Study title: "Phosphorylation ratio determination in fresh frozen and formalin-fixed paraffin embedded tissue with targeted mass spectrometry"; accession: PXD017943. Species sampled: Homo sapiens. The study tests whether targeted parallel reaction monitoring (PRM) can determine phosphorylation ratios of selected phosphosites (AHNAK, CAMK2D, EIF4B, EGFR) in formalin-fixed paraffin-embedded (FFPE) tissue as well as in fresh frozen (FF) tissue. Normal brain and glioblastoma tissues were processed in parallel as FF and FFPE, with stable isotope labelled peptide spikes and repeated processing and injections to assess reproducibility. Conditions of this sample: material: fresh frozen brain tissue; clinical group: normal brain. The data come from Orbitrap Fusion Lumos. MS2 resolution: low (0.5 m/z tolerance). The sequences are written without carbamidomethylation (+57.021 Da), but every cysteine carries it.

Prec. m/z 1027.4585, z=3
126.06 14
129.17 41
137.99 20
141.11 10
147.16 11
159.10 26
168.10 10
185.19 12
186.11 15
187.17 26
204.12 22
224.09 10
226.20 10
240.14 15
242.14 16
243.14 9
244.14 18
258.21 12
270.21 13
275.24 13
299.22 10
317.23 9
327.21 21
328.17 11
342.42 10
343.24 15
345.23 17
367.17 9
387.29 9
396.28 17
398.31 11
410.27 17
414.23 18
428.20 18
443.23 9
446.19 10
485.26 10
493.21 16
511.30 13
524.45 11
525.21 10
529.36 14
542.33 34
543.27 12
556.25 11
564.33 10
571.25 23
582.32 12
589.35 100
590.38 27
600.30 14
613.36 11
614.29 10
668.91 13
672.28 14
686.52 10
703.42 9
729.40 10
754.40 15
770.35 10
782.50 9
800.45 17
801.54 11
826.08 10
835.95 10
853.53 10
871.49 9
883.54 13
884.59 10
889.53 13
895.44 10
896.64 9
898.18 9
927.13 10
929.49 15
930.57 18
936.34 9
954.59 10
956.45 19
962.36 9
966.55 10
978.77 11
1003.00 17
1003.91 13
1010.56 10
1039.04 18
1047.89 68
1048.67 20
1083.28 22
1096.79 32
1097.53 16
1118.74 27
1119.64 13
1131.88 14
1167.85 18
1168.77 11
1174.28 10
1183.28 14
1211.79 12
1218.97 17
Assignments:
ion	m/z
y5+	589.35
y20++	1047.89
y1-H2O+	129.17
y21++	1096.79
y5+ 13C	590.38
a2+	159.10
b2+	187.17
b4-H2O+	327.21
y8+	956.45
y23++	1167.85
b5-H2O+	428.20
b3+	244.14
b9-H2O+	800.45
b4+	345.23
y9-H3PO4+	929.49
b7-H2O+	600.30
b10+	889.53
y2-H2O+	258.21
b9-H2O+ 13C	801.54
y1+	147.16
y15++	826.08
b5+	446.19
b8-H2O+	729.40
y6+	770.35
Proposed sequence: GEGTTTAEAAPATGSKPDEPGKAGET[Phospho]PSEEK [90%] / GEGTTTAEAAPATGSKPDEPGKAGETPS[Phospho]EEK [5%]
Mods: phosphorylation on T26
Chemical formula: C123H199N34O56P
Bonds covered: 12 of 30
Precursor neutral mass: 3079.354 Da
Order not shown by the fragments: G1-E2, T6-E8, A12-K16, P17-A23, G24-E25, P27-E30